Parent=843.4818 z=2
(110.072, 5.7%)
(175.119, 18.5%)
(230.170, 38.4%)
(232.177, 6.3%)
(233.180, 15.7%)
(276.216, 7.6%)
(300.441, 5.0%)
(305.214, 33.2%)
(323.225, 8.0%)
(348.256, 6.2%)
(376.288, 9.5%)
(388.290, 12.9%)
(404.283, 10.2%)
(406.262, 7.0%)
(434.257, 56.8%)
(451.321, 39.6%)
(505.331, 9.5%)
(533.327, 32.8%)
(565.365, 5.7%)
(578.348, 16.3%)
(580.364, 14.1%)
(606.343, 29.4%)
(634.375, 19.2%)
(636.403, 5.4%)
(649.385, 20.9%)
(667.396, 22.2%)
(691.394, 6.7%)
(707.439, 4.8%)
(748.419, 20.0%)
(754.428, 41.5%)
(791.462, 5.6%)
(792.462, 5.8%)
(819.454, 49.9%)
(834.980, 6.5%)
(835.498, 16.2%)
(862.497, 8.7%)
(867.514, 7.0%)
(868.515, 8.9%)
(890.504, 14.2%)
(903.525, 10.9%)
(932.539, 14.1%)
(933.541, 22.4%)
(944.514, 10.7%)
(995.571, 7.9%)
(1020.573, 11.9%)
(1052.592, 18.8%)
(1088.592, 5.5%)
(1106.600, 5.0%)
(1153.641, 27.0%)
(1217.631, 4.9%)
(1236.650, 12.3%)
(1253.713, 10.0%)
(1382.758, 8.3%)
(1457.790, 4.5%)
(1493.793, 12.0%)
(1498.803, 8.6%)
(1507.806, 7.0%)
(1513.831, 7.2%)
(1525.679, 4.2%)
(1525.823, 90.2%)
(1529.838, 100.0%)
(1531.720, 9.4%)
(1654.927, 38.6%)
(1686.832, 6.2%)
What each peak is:
434.257	b1
819.454	b6
754.428	y4
451.321	y1
305.214	whole tag
533.327	b2
1153.641	y9
667.396	y3
649.385	y3-H2O
748.419	b5
634.375	b3
1052.592	y8
580.364	y2
932.539	b7
505.331	a2
995.571	y7
867.514	y5
406.262	a1
691.394	b4
791.462	a6
1088.592	b9-H2O
1106.600	b9
1217.631	b10-H2O
ID: [+304.2071]-EVTGGAISSEK[+304.2071]
Confidence: 99%
Mods: a TMTpro tag on the N-terminus and a TMTpro tag on K11
Calculated mass: 1684.9493 Da
Bond coverage: 10 of 10
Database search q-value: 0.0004
Taxon: Homo sapiens
Observed mass: 1684.949 Da

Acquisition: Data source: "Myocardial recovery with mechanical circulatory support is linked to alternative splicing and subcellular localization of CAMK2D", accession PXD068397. Material from Homo sapiens was analysed. Digestion of the proteins employed trypsin. MS used: Q Exactive HF-X. Note that fragments of known charge are reported as if singly charged.